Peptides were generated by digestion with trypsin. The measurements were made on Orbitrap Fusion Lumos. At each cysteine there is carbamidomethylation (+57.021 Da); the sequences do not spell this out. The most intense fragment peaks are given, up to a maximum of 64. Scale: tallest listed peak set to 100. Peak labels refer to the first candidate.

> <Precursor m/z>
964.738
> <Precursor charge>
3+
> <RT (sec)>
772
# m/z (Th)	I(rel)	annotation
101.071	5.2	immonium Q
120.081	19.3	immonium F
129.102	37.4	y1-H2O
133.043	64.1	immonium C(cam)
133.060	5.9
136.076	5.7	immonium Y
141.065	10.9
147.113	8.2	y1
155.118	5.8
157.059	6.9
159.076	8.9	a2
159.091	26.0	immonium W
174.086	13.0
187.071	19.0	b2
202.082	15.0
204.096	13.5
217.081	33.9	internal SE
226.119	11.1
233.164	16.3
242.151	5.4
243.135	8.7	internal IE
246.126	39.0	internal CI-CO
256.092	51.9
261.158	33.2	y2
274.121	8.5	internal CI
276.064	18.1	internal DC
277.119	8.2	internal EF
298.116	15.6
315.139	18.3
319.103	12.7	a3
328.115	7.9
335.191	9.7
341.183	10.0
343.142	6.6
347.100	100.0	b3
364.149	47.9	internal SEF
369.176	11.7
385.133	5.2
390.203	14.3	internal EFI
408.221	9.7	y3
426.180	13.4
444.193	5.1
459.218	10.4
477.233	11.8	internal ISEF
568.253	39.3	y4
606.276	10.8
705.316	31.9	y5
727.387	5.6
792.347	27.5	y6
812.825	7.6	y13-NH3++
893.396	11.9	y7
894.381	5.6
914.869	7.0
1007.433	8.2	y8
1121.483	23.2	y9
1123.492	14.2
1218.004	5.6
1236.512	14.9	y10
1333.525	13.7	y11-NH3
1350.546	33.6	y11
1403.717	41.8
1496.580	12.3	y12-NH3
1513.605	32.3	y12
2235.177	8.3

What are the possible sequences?
ADCISEFIEWQYNDNNTSHCFNK
Assignment confidence: 99%
Not ruled out: n/a

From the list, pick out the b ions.
b2 and b3.

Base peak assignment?
The peak at m/z 347.100 is b3: the first 3 residues (ADC), charge 1+.

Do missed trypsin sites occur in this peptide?
There are none.